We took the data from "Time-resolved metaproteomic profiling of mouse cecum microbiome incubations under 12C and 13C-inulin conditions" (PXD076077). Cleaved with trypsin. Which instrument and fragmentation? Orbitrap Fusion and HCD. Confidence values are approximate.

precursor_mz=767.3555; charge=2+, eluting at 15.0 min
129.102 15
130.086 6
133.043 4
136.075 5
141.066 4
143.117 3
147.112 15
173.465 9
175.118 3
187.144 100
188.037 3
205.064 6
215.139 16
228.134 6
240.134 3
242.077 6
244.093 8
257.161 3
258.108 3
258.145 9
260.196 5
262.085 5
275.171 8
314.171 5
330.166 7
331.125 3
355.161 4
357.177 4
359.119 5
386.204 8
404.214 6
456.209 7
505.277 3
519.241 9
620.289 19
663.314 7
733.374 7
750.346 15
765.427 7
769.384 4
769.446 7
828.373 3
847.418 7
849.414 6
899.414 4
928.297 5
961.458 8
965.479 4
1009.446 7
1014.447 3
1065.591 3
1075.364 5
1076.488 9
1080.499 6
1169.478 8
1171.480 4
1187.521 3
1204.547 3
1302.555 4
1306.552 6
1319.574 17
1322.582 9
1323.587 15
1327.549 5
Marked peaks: 129.10 y1-18; 130.09 y1-17; 147.11 y1; 187.14 a2; 215.14 b2; 228.13 internal-NL; 244.09 internal-DQ; 257.16 y2-18; 258.11 internal-EQ; 258.15 y2-17; 275.17 y2; 330.17 b3; 357.18 internal-IDQ; 359.12 internal-DQD; 386.20 y3-18; 404.21 y3; 519.24 y4; 620.29 y5; 733.37 y6; 847.42 y7; 961.46 y8; 1076.49 y9; 1187.52 y10-17; 1204.55 y10; 1302.56 y11-17; 1319.57 y11
Best candidate: TIDQDNNLTDEQK
ID confidence: almost certain
Chemical formula: C61H100N18O28 | Precursor mass error: +0.7 ppm | Bonds covered: 11 of 12 | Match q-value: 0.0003 | Residues the ladder does not order: T1-I2